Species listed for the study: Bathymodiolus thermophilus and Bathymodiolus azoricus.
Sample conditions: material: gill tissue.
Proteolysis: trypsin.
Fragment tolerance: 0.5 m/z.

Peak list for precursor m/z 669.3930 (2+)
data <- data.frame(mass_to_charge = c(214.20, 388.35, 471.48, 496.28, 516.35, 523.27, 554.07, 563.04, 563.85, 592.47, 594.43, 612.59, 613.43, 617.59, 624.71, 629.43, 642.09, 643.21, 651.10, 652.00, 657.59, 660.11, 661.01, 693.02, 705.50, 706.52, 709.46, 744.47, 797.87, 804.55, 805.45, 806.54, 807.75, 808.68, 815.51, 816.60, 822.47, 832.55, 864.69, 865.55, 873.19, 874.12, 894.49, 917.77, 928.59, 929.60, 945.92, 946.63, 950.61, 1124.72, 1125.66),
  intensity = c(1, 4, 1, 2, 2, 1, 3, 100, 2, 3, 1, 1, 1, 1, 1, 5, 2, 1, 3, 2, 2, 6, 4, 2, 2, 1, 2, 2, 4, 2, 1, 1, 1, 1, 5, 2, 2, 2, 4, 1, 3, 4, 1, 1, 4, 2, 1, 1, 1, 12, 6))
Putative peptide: NVPVIADLKPSGK
ID confidence: 0.99
Molecular formula: C60H104N16O18 | Bonds covered: 6 of 12 | Measured neutral mass: 1336.771 Da
Explained peaks: [(388.35, "y4"), (629.43, "y6"), (744.47, "y7"), (815.51, "y8"), (928.59, "y9"), (1124.72, "y11"), (563.04, "y11++"), (594.43, "b6"), (709.46, "b7"), (950.61, "b9"), (816.60, "y8 iso1"), (929.60, "y9 iso1"), (1125.66, "y11 iso1")]